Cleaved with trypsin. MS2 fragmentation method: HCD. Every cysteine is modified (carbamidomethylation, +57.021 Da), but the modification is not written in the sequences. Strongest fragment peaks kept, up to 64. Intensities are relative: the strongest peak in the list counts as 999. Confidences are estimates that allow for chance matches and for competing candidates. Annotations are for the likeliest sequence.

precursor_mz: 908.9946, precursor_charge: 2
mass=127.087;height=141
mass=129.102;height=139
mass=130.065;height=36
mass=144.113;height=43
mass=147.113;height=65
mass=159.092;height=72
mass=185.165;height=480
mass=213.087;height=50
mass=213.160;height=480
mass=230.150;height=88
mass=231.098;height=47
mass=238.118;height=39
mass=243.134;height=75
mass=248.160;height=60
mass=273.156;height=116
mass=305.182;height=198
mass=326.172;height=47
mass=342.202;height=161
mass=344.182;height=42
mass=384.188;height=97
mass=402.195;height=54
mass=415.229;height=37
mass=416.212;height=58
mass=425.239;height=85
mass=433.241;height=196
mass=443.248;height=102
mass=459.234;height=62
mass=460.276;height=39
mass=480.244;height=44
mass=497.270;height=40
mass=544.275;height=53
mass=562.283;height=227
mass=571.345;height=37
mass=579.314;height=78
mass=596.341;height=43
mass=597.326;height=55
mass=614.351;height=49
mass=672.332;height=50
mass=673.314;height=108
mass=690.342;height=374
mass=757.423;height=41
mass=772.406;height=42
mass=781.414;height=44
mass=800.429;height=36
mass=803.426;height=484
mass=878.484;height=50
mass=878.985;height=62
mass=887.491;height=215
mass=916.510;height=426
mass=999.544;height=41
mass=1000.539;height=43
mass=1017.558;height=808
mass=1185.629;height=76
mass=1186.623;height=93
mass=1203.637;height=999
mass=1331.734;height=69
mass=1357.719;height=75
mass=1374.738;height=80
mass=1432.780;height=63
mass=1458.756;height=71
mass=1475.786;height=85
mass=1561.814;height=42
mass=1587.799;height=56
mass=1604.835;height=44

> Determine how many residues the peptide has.
It has 15 residues.

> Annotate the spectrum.
y1-H2O	129.10
y1	147.11
imm(W)	159.09
a2	185.17
internal ET-H2O	213.09
b2	213.16
y2-H2O	230.15
internal ET	231.10
internal LE	243.13
y2	248.16
internal TK[Carbamyl]	273.16
y3	305.18
internal LET-H2O	326.17
b3	342.20
internal LET	344.18
internal ETK[Carbamyl]-H2O	384.19
internal ETK[Carbamyl]	402.20
y4-H2O	415.23
y4-NH3	416.21
b4-H2O	425.24
y4	433.24
b4	443.25
internal TK[Carbamyl]W	459.23
y5-H2O	544.28
y5	562.28
b5-H2O	596.34
b5-NH3	597.33
b5	614.35
y6-H2O	672.33
y6-NH3	673.31
y6	690.34
b6	800.43
y7	803.43
y8	916.51
y9-H2O	999.54
y9-NH3	1000.54
y9	1017.56
y10-H2O	1185.63
y10-H2O+i	1186.62
y10	1203.64
y11-NH3	1357.72
y11	1374.74
y12-NH3	1458.76
y12	1475.79
y13-NH3	1587.80
y13	1604.84

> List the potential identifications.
{"VLETK[Carbamyl]WTLLQEQGTK": "99%"}

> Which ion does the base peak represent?
Peak m/z 1203.637 -> y10: the last 10 residues (WTLLQEQGTK), charge 1+.

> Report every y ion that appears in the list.
y1, y2, y3, y4, y5, y6, y7, y8, y9, y10, y11, y12 and y13.